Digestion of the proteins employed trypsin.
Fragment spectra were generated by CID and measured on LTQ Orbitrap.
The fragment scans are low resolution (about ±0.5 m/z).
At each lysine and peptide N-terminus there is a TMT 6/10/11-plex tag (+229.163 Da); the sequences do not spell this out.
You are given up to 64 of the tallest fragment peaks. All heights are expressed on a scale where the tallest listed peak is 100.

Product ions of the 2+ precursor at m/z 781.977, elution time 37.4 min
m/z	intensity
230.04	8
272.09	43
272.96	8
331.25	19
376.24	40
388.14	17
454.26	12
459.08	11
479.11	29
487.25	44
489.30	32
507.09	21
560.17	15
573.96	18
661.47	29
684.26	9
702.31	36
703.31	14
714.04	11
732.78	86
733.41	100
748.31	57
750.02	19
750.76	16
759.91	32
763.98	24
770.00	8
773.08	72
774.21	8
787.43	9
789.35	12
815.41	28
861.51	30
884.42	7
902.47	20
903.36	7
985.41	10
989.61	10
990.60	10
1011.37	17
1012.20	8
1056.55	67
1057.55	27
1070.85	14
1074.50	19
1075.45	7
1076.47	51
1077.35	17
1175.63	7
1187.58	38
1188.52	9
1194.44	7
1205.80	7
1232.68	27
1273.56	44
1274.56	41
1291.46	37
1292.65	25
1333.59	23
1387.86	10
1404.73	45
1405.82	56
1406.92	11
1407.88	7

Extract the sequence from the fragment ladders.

The precursor is at m/z 781.977, its charge is 2+, and its neutral mass is 1561.939 Da.

y ladder, starting at 19.018 for water plus a proton, read from the C-terminus:
y1 376.24: +357.22 = K(+229.16)
y2 489.30: +113.06 = L/I
y4 661.47: +172.17 = a gap that fits A + T, or D + G (order open)
y5 748.31: +86.84 = S
y6 861.51: +113.20 = L/I
y7 989.61: +128.10 = Q
y8 1076.47: +86.86 = S
y9 1175.63: +99.16 = V
y10 1232.68: +57.05 = G
How far from the last y ion to MH+? 330.27 = T with the terminal +229.16

b ladder as read from the N-terminus, with a proton (1.007) as the base:
b1 331.25: +330.24 = T with the terminal +229.16
b2 388.14: +56.89 = G
b3 487.25: +99.11 = V
b5 702.31: +215.06 = a gap that fits N + T, or Q + S (order open)
b6 815.41: +113.10 = L/I
b7 902.47: +87.06 = S
b9 1074.50: +172.03 = a gap that fits A + T, or D + G (order open)
b10 1187.58: +113.08 = L/I
Delta (MH+ - H2O - last b): 357.36 = K(+229.16)

Combined: TGVSQLS[gap 172.03]LK. These steps give only the mass of each gap. Leu and Ile weigh the same, so both are written L.

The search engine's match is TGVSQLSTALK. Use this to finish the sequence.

172.03: TA, 172.085 by calculation
The peptide's calculated mass is 1561.945 Da.

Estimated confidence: near certain, 99%
What each peak is: 773.08 is parent-18^2; 1056.55 is b9-18; 748.31 is y5; 1076.47 is y8; 487.25 is b3; 376.24 is y1; 1187.58 is b10; 702.31 is b5; 489.30 is y2; 861.51 is y6; 661.47 is y4; 815.41 is b6; 1232.68 is y10; 902.47 is b7; 331.25 is b1; 1074.50 is b9; 1077.35 is y8+i; 388.14 is b2; 703.31 is b5+i; 985.41 is b8-18; 989.61 is y7; 684.26 is b5-18; 787.43 is a6; 1188.52 is b10+i; 903.36 is b7+i; 884.42 is b7-18; 1075.45 is b9+i; 1175.63 is y9